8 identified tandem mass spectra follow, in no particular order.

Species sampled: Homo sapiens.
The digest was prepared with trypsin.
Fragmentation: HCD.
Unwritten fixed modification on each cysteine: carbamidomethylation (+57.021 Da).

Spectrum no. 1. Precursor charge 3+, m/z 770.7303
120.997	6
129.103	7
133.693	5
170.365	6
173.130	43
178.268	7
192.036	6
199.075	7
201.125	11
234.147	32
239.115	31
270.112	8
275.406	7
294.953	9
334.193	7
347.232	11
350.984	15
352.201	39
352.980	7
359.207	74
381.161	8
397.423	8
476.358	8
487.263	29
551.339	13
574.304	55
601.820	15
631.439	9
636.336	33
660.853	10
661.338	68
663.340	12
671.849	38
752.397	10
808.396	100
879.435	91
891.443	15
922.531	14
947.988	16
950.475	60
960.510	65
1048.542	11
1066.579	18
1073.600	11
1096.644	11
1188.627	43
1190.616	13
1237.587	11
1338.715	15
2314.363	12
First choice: TDSIKNTSLIESAAAFSSQPSR
Conf.: 90%
Calculated monoisotopic mass: 2309.1499 Da
Species: Homo sapiens
Residues whose order the peaks leave open: T1-L9, S12-A13, P20-R22
Fragment assignments: [(173.130, "internal SI-CO"), (199.075, "b_2-H2O"), (201.125, "internal SI"), (359.207, "y_3"), (487.263, "y_4"), (574.304, "y_5"), (601.820, "b_11(2+)"), (636.336, "b_12-H2O(2+)"), (661.338, "y_6"), (671.849, "b_13-H2O(2+)"), (808.396, "y_7"), (879.435, "y_8"), (950.475, "y_9"), (960.510, "b_9"), (1073.600, "b_10"), (1237.587, "y_12")]

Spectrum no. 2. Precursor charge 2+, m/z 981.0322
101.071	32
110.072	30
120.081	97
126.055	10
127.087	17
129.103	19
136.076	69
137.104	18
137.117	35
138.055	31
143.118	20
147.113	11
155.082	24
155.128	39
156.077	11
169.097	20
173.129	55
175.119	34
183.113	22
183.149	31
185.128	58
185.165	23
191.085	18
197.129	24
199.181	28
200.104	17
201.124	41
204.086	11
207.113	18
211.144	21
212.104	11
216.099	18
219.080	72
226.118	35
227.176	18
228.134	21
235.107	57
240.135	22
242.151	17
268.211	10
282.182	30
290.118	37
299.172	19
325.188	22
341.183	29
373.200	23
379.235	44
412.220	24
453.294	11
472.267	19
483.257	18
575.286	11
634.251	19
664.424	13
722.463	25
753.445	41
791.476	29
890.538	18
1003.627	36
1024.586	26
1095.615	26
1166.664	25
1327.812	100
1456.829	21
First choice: M[Oxidation]AASGAEPQVLVQYLVLR
Conf.: 90%
Calculated monoisotopic mass: 1960.0452 Da
Species: Homo sapiens
Residues whose order the peaks leave open: M1-A2, S4-E7, P8-V10, Q13-L17
Fragment assignments: [(101.071, "immonium Q"), (136.076, "immonium Y"), (155.082, "b_2-CH4SO"), (175.119, "y_1"), (191.085, "a_2"), (216.099, "internal ASG"), (219.080, "b_2"), (226.118, "b_3-CH4SO"), (290.118, "b_3"), (325.188, "internal PQV"), (634.251, "b_7"), (791.476, "y_6"), (890.538, "y_7"), (1003.627, "y_8"), (1327.812, "y_11")]

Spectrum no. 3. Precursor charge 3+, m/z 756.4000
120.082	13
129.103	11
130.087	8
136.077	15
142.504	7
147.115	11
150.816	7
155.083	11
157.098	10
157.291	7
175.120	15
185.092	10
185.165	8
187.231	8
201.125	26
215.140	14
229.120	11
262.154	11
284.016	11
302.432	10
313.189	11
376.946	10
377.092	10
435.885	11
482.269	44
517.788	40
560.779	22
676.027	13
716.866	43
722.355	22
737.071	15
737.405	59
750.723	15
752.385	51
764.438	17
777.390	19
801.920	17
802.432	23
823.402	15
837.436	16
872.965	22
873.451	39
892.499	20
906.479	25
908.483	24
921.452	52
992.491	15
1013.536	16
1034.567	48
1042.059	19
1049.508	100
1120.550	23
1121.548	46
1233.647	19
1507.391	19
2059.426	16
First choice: SPGPLAAAVAGAALAGAGAAWHHSR
Conf.: 99%
Calculated monoisotopic mass: 2266.1719 Da
Species: Homo sapiens
Residues whose order the peaks leave open: S1-P2, P4-L5, G18-A20, W21-H23
Fragment assignments: [(155.083, "internal PG"), (157.098, "a_2"), (175.120, "y_1"), (185.092, "b_2"), (262.154, "y_2"), (313.189, "internal AAAV"), (560.779, "y_11(2+)"), (716.866, "y_15(2+)"), (722.355, "y_5"), (750.723, "p-NH3(3+)"), (752.385, "y_16(2+)"), (764.438, "b_9"), (801.920, "y_17(2+)"), (837.436, "y_18(2+)"), (872.965, "y_19(2+)"), (892.499, "b_11"), (908.483, "y_20(2+)"), (921.452, "y_8"), (992.491, "y_9"), (1013.536, "y_22(2+)"), (1034.567, "b_13"), (1042.059, "y_23(2+)"), (1049.508, "y_10"), (1120.550, "y_11"), (1233.647, "y_12")]

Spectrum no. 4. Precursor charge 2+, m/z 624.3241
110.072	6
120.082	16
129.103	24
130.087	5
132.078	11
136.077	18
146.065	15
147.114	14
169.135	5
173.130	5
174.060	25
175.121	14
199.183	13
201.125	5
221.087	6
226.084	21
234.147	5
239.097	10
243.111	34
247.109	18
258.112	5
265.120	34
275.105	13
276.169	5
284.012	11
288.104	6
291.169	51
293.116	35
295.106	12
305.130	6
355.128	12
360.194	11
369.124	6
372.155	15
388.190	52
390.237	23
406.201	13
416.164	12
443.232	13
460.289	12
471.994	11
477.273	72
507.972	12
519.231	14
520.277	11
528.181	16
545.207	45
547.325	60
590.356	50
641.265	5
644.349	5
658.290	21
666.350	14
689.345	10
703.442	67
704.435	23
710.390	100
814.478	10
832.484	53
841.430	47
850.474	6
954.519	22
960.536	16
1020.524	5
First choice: [Acetyl]-MNQELLSVGSK
Conf.: 99%
Calculated monoisotopic mass: 1246.6227 Da
Species: Homo sapiens
Residues whose order the peaks leave open: none
Fragment assignments: [(129.103, "y_1-H2O"), (130.087, "y_1-NH3"), (146.065, "a_1"), (147.114, "y_1"), (174.060, "b_1"), (234.147, "y_2"), (288.104, "b_2"), (291.169, "y_3"), (372.155, "internal NQE"), (390.237, "y_4"), (416.164, "b_3"), (477.273, "y_5"), (528.181, "b_4-NH3"), (545.207, "b_4"), (590.356, "y_6"), (641.265, "b_5-NH3"), (658.290, "b_5"), (703.442, "y_7"), (814.478, "y_8-H2O"), (832.484, "y_8"), (960.536, "y_9")]

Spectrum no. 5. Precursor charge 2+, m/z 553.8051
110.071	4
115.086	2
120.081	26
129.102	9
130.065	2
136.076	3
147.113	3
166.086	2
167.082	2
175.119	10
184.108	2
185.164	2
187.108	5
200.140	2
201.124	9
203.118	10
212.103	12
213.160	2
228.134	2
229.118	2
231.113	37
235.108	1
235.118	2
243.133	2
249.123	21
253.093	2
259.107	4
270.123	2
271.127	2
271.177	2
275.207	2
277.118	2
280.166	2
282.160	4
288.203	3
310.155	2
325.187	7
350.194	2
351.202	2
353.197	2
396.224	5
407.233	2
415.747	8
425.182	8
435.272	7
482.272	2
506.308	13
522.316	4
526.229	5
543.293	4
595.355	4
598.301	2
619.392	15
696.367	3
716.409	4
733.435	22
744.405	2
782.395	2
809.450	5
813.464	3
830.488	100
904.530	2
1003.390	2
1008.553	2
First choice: [Acetyl]-SFPNLAFIR
Conf.: 99%
Calculated monoisotopic mass: 1105.5920 Da
Species: Homo sapiens
Residues whose order the peaks leave open: S1-F2
Fragment assignments: [(120.081, "immonium F"), (175.119, "y_1"), (184.108, "internal PN-CO"), (200.140, "internal NL-CO"), (212.103, "internal PN"), (228.134, "internal NL"), (249.123, "a_2"), (259.107, "b_2-H2O"), (271.177, "y_2-NH3"), (277.118, "b_2"), (288.203, "y_2"), (325.187, "internal PNL"), (396.224, "internal PNLA"), (407.233, "y_7-NH3(2+)"), (415.747, "y_7(2+)"), (435.272, "y_3"), (506.308, "y_4"), (543.293, "internal PNLAF"), (619.392, "y_5"), (716.409, "y_6-NH3"), (733.435, "y_6"), (813.464, "y_7-NH3"), (830.488, "y_7")]

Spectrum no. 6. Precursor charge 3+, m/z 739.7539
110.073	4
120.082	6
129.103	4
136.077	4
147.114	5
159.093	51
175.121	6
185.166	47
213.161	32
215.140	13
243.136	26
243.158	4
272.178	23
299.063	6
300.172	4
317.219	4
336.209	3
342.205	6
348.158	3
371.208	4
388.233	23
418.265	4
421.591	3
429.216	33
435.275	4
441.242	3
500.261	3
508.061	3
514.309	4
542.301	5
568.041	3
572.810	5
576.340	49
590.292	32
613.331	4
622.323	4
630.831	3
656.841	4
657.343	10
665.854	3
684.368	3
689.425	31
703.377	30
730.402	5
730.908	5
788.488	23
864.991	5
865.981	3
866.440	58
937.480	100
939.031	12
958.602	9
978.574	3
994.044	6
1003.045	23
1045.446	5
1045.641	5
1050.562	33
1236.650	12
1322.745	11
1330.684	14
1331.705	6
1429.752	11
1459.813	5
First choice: VLEFAVVHNYSAVVLGTTAVK
Conf.: 99%
Calculated monoisotopic mass: 2216.2205 Da
Species: Homo sapiens
Residues whose order the peaks leave open: V1-L2, A5-V7, N9-Y10, G16-T17, A19-V20
Fragment assignments: [(110.073, "immonium H"), (120.082, "immonium F"), (129.103, "y_1-H2O"), (136.077, "immonium Y"), (147.114, "y_1"), (185.166, "a_2"), (213.161, "b_2"), (215.140, "internal LE-CO"), (243.136, "internal LE"), (317.219, "y_3"), (336.209, "y_7-H2O(2+)"), (342.205, "b_3"), (348.158, "internal EFA"), (418.265, "y_4"), (435.275, "y_9-H2O(2+)"), (514.309, "y_11-H2O(2+)"), (542.301, "b_5-H2O"), (576.340, "y_6"), (656.841, "b_12-H2O(2+)"), (657.343, "b_12-NH3(2+)"), (665.854, "b_12(2+)"), (689.425, "y_7"), (730.402, "y_14(2+)"), (730.908, "y_14(2+) 13C"), (788.488, "y_8"), (864.991, "y_17(2+)"), (958.602, "y_10"), (994.044, "y_19-H2O(2+)"), (1003.045, "y_19(2+)"), (1045.641, "y_11"), (1322.745, "y_13"), (1330.684, "b_12"), (1429.752, "b_13"), (1459.813, "y_14")]

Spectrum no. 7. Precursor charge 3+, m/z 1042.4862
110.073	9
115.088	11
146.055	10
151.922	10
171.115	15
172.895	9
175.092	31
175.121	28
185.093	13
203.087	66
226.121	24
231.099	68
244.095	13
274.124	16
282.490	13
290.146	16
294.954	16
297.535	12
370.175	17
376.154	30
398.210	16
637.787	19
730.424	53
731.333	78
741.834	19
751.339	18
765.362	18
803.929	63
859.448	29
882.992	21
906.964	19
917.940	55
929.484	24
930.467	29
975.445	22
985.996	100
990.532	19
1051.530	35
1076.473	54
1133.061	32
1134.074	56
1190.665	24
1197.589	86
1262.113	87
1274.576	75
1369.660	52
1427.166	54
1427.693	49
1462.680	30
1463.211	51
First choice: MAADDVEEYMIERPEPEFQDLNEKAR
Conf.: 90%
Calculated monoisotopic mass: 3124.4118 Da
Species: Homo sapiens
Residues whose order the peaks leave open: M1-A2, D4-V6, M10-D20, L21-A25
Fragment assignments: [(175.092, "a_2"), (175.121, "y_1"), (203.087, "b_2"), (274.124, "b_3"), (730.424, "y_6"), (1051.530, "y_17(2+)"), (1133.061, "y_18(2+)"), (1197.589, "y_19(2+)"), (1262.113, "y_20(2+)")]

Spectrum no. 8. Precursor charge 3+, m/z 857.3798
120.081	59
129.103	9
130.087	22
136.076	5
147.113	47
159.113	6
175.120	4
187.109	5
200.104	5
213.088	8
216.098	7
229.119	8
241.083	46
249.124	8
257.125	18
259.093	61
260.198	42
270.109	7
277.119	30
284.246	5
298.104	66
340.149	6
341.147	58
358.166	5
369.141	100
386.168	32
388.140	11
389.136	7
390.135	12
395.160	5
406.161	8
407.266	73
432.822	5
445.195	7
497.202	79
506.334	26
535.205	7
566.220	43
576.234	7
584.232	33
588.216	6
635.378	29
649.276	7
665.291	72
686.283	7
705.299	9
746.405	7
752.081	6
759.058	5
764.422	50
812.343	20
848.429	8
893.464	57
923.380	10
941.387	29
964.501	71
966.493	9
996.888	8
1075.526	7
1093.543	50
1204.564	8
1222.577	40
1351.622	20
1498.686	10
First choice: [Gln->pyro-Glu]-QEGAQSVEEMFEEEAEEEVFLK
Conf.: 99%
Calculated monoisotopic mass: 2569.1054 Da
Species: Homo sapiens
Residues whose order the peaks leave open: Q1-E2, V7-E8
Fragment assignments: [(120.081, "immonium F"), (129.103, "y_1-H2O"), (130.087, "y_1-NH3"), (147.113, "y_1"), (159.113, "internal SV-CO"), (187.109, "internal SV"), (200.104, "internal AQ"), (213.088, "a_2"), (216.098, "internal QS"), (229.119, "internal VE"), (241.083, "b_2"), (249.124, "internal FE-CO"), (257.125, "internal GAQ"), (259.093, "internal EE"), (260.198, "y_2"), (270.109, "a_3"), (277.119, "internal FE"), (298.104, "b_3"), (341.147, "a_4"), (369.141, "b_4"), (386.168, "internal EGAQ"), (390.135, "internal EEM"), (406.161, "internal FEE"), (407.266, "y_3"), (445.195, "internal SVEE"), (497.202, "b_5"), (506.334, "y_4"), (535.205, "internal FEEE"), (566.220, "b_6-H2O"), (584.232, "b_6"), (635.378, "y_5"), (665.291, "b_7-H2O"), (746.405, "y_6-H2O"), (764.422, "y_6"), (812.343, "b_8"), (893.464, "y_7"), (923.380, "b_9-H2O"), (941.387, "b_9"), (964.501, "y_8"), (1075.526, "y_9-H2O"), (1093.543, "y_9"), (1204.564, "y_10-H2O"), (1222.577, "y_10"), (1351.622, "y_11"), (1498.686, "y_12")]